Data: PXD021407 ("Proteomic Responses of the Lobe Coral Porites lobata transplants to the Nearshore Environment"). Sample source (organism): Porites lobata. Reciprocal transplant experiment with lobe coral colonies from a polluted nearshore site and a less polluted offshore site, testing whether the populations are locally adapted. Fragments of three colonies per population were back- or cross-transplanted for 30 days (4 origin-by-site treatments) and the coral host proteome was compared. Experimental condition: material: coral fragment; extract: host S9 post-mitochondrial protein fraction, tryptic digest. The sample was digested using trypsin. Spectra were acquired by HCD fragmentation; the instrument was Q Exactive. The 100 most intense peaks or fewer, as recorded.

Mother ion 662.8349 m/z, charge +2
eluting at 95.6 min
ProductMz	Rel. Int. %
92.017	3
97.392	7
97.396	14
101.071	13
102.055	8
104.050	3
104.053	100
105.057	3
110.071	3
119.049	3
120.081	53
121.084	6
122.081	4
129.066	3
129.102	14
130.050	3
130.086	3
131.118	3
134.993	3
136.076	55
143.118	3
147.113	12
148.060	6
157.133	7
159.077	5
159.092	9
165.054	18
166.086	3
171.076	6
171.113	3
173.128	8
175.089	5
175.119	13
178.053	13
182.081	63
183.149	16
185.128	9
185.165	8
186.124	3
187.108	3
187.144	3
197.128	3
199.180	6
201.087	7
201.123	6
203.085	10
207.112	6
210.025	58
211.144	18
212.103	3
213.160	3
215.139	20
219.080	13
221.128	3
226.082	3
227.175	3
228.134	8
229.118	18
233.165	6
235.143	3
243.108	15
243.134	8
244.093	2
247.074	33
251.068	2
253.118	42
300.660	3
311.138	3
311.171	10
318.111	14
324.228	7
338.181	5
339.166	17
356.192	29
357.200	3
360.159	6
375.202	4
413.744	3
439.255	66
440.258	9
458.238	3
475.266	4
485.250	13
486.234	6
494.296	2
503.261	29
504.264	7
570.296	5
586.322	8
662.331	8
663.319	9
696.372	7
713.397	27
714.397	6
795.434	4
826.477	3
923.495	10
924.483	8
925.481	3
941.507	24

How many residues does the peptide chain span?
11 residues long.

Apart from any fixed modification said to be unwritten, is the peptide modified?
No reportable modification.

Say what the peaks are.
a1 101.071 | Imm-M 104.053 | Imm-M 13C 105.057 | Imm-F 120.081 | Imm-F 13C 121.084 | Imm-Y 136.076 | int(MA-CO) 175.089 | y1 182.081 | int(PL-CO) 183.149 | int(LI-CO) 199.180 | int(ID-CO) 201.123 | int(MA) 203.085 | int(PL) 211.144 | int(DM-CO) 219.080 | b2-NH3 226.082 | int(LI) 227.175 | int(NL) 228.134 | int(ID) 229.118 | b2 243.108 | int(DM) 247.074 | y2 253.118 | int(DMA) 318.111 | int(PLI) 324.228 | b3-H2O 338.181 | b3-NH3 339.166 | b3 356.192 | int(IDM) 360.159 | int(NLF) 375.202 | int(PLID) 439.255 | int(PLID) 13C 440.258 | a4 475.266 | b4-H2O 485.250 | b4-NH3 486.234 | b4 503.261 | b4 13C 504.264 | int(PLIDM) 570.296 | b6-NH3 696.372 | b6 713.397 | b6 13C 714.397 | b7 826.477 | b8-H2O 923.495 | b8-NH3 924.483 | b8-NH3 13C 925.481 | b8 941.507

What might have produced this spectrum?
QNLFPLIDMAY
Posterior probability: 0.99